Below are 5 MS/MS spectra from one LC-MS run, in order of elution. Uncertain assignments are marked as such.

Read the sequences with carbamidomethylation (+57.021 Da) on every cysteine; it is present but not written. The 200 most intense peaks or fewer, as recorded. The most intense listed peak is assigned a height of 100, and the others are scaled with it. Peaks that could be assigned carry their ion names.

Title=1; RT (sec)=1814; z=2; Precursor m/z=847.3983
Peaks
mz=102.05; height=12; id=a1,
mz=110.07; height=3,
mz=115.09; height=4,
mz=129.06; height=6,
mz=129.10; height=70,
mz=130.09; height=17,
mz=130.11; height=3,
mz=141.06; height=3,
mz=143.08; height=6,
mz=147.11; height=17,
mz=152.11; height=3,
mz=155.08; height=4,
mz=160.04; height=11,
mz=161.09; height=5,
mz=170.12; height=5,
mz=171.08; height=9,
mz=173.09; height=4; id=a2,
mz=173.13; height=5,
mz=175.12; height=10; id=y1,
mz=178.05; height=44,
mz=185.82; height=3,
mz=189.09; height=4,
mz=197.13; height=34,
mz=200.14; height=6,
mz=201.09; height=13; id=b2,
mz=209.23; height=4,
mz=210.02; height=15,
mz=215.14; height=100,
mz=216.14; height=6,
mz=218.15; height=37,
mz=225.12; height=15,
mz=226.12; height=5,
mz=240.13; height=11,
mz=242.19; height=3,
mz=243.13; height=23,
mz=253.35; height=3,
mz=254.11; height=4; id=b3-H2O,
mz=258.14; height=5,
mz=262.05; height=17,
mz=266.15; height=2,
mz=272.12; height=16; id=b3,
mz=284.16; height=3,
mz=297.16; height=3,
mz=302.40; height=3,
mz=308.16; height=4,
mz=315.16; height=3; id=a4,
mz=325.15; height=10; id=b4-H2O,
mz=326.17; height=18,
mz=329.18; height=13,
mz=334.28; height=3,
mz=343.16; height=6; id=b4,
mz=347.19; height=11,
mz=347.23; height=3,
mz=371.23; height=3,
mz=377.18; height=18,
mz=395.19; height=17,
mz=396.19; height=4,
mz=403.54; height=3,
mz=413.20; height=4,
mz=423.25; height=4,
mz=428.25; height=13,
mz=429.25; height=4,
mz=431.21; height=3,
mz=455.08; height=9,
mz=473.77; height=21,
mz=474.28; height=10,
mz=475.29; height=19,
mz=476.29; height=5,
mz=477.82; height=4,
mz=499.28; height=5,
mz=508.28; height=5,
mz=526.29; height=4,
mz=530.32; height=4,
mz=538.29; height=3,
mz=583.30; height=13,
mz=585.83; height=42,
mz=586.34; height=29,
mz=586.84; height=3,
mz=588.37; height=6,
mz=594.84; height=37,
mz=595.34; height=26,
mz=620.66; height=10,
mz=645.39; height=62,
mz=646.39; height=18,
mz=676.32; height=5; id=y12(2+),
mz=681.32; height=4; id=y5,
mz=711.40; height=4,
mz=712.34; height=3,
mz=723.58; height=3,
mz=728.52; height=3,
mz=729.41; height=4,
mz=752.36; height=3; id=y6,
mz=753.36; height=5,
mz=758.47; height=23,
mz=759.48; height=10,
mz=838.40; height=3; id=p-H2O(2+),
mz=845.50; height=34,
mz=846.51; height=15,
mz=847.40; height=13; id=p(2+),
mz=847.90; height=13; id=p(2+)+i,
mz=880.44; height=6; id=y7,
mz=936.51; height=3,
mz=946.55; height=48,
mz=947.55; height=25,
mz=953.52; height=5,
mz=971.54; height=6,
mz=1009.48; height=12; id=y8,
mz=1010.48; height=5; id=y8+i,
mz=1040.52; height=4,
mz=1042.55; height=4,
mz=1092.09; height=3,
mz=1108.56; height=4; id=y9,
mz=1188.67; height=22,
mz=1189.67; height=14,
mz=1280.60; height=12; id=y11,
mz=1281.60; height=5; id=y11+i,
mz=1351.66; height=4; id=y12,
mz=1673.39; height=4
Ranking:
1) EAAAAGDVEKATEFQ[Deamidated]R: favoured, 80%

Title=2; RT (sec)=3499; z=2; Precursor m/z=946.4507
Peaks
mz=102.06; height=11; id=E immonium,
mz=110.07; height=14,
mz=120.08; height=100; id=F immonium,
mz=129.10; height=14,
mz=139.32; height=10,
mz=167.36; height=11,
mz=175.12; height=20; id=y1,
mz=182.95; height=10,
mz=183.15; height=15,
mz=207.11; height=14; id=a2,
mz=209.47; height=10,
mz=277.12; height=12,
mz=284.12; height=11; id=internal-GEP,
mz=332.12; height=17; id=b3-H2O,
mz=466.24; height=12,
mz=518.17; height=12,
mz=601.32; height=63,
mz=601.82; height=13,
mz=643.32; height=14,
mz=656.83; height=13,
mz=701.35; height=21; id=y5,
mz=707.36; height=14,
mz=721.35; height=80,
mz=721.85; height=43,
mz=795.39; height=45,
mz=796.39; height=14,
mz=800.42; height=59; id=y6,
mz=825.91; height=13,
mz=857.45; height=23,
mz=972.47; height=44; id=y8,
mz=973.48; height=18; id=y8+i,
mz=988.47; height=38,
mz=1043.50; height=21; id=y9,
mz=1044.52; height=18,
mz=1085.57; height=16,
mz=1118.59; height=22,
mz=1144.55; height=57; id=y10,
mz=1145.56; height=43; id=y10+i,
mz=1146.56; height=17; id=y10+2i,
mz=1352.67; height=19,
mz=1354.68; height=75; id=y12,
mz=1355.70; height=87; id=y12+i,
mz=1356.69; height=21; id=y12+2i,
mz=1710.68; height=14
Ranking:
1) FSDGEPLTAGDVVYTYR as its M+2 isotope: probable, 90%
Bond coverage: 7 of 16; Protein: Substrate binding protein (SCO6451, Q9ZBG2); Protein positions: 118-134

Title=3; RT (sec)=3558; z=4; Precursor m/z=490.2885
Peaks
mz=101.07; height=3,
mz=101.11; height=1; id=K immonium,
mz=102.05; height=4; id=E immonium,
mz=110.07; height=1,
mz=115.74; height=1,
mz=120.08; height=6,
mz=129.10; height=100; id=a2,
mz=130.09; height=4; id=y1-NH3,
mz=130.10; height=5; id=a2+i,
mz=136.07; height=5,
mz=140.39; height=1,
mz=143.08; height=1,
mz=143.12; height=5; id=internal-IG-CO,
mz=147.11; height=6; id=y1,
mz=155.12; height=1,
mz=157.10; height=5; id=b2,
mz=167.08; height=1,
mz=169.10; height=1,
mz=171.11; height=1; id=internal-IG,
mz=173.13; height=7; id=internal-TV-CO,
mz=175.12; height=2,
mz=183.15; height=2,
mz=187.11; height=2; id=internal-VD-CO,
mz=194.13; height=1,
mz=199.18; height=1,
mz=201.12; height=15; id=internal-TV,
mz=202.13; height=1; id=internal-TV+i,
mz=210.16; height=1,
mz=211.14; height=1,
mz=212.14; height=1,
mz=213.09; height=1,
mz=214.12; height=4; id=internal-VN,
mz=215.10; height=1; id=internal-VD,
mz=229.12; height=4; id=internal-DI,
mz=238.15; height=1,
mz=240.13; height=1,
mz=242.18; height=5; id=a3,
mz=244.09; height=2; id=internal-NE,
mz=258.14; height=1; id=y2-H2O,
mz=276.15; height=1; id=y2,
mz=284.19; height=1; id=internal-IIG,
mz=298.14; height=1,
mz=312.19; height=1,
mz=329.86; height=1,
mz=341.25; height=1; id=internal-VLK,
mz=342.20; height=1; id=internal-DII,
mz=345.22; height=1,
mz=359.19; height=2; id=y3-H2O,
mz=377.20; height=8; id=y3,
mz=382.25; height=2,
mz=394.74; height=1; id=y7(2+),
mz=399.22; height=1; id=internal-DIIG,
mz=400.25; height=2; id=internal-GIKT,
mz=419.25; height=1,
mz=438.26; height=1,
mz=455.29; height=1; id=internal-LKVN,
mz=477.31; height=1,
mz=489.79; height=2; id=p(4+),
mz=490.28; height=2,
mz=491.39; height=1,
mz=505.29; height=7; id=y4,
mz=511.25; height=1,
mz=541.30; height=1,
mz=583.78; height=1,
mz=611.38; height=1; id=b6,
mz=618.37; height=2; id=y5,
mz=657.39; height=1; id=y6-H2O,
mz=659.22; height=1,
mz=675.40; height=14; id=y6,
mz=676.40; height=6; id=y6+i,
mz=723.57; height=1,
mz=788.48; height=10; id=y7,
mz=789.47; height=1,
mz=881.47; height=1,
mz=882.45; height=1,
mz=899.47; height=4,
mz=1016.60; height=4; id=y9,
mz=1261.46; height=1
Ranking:
1) GVLKVNETVDIIGIKTEK as its M+2 isotope: secure, 99%
Bond coverage: 10 of 17; Protein: Elongation factor Tu-1 (tuf1, P40174); Protein positions: 237-254

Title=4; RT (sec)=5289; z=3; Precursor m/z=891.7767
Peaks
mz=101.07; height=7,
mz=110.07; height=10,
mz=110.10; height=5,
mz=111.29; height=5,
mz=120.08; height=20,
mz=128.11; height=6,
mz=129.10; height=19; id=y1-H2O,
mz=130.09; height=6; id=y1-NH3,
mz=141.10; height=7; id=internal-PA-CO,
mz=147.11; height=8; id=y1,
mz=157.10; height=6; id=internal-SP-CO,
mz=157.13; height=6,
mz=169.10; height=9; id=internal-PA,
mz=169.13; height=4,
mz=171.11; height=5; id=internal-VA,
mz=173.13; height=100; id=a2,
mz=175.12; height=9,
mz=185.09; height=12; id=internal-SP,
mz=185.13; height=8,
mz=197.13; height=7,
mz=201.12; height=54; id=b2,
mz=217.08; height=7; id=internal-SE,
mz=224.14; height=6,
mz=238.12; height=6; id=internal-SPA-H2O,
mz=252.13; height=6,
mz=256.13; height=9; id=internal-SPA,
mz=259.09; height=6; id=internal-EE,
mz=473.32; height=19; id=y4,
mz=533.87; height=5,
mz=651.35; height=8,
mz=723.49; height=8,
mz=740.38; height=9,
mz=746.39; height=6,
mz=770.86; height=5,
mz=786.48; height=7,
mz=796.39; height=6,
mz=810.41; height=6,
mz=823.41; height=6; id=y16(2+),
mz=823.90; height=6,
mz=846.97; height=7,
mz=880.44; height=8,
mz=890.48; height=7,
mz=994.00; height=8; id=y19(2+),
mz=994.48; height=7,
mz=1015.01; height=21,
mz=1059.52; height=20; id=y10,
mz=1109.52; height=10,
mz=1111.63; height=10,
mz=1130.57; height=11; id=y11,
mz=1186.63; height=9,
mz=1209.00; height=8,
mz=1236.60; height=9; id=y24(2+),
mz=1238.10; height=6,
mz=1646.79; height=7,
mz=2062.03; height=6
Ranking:
1) TVSPATEEVLSEVAEAGEADVDRAVK as its M+1 isotope: probable, 90%
Bond coverage: 7 of 25; Protein: Aldehyde dehydrogenase (SCO4913, Q9AD84); Protein positions: 44-69

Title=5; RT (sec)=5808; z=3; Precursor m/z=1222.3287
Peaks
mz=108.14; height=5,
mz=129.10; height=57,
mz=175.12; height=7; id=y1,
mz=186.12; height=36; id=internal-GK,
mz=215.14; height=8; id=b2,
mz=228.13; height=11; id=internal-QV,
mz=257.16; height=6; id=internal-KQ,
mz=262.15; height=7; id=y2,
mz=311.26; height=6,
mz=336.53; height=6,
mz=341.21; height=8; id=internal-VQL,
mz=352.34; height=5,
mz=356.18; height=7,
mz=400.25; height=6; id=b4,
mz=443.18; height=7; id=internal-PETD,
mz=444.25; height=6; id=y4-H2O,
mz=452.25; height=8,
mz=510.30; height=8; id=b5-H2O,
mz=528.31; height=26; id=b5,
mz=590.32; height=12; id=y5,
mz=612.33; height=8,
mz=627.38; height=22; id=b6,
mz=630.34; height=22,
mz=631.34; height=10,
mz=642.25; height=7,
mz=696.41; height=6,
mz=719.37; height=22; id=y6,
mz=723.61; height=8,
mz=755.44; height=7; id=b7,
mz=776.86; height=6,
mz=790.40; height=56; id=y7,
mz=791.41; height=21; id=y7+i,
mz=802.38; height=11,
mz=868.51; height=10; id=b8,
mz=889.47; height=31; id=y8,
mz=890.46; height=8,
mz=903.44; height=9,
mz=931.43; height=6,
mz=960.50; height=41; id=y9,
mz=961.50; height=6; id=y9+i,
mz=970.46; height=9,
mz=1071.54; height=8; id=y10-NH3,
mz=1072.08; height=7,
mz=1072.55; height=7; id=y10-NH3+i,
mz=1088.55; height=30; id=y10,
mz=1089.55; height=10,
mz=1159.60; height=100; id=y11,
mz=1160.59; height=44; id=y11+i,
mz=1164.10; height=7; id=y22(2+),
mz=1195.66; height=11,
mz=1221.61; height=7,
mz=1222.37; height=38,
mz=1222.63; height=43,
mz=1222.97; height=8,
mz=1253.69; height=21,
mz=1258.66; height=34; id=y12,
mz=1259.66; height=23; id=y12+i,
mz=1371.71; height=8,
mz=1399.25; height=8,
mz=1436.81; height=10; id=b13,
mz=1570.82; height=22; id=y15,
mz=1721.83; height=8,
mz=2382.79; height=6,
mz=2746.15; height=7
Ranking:
1) LTGKQVQLNILEVKSPETDAQLVAQAVAEQLSSR as its M+1 isotope: favoured, 65%
2) LTGKQVQLN[Deamidated]ILEVKSPETDAQLVAQAVAEQLSSR: outside chance, 35%
Deamidation and a 13C precursor both add about 1 Da.
Protein: Small ribosomal subunit protein uS3 (rpsC, Q9L0D4); Protein positions: 93-126

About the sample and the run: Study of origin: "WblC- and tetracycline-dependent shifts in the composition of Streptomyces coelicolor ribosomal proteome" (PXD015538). Species: Streptomyces coelicolor A3(2). Sample conditions: strain: A3(2); material: 70S ribosome fraction; genotype: wild type; treatment: untreated. Protein digestion was performed with trypsin. Instrument used: Q Exactive. Fragmentation used: HCD.